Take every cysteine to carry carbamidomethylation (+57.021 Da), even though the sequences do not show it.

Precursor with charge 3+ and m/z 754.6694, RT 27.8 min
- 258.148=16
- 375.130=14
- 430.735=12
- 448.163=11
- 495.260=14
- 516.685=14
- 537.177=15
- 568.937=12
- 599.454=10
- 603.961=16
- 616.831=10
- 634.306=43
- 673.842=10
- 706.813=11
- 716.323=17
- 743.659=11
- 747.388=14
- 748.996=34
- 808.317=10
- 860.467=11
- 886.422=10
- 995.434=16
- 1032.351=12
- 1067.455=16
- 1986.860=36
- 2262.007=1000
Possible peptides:
* CKS[Phospho]FKWY[Phospho]LENVFPDLR (probable, 90%)
PTMs: phosphorylation on S3 and phosphorylation on Y7; Chemical formula: C99H146N24O31P2S; Precursor mass error: +3.6 ppm; Cleavages seen: 3 of 15; From protein: Polypeptide N-acetylgalactosaminyltransferase 5 (GALNT5, Q7Z7M9); Position in protein: 789-804; Precursor neutral mass: 2260.986 Da
Peak assignments: 430.735 y7^2 | 495.260 y8^2 | 748.996 parent-NH3^3 | 808.317 b11^2 | 860.467 y7 | 995.434 b15-H3PO4^2

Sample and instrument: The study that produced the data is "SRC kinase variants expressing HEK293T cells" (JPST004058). Species sampled: Homo sapiens. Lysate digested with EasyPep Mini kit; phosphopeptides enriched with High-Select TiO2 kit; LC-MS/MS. The sample: strain: HEK293T; material: cell lysate; extract: TiO2 phosphopeptide enrichment; genotype: GFP only (control). The enzyme used for digestion was trypsin.